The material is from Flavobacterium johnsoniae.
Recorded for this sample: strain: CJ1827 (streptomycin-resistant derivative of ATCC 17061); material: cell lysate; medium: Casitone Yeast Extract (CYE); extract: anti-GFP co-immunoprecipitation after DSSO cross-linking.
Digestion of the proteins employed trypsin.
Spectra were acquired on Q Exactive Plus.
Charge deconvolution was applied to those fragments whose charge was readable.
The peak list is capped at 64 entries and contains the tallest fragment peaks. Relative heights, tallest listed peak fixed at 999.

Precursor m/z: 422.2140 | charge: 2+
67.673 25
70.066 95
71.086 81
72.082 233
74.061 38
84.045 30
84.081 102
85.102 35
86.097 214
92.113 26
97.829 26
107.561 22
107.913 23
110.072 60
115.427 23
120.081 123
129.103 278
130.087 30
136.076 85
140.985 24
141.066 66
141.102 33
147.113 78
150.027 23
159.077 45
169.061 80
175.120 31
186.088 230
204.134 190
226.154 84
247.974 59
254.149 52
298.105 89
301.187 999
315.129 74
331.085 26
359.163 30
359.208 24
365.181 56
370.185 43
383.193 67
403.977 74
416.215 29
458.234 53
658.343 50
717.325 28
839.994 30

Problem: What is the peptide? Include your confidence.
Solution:
- NAELPDGK (secure, 98%)

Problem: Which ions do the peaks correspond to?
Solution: 147.113 = y1, 204.134 = y2, 416.215 = y4, 658.343 = y6, 186.088 = b2, 315.129 = b3, 129.103 = y1-H2O, 130.087 = y1-NH3, 169.061 = b2-NH3, 298.105 = b3-NH3, 383.193 = internal LPDG, 70.066 = P immonium, 84.045 = E-H2O immonium, 84.081 = K-NH3 immonium, 86.097 = L/I immonium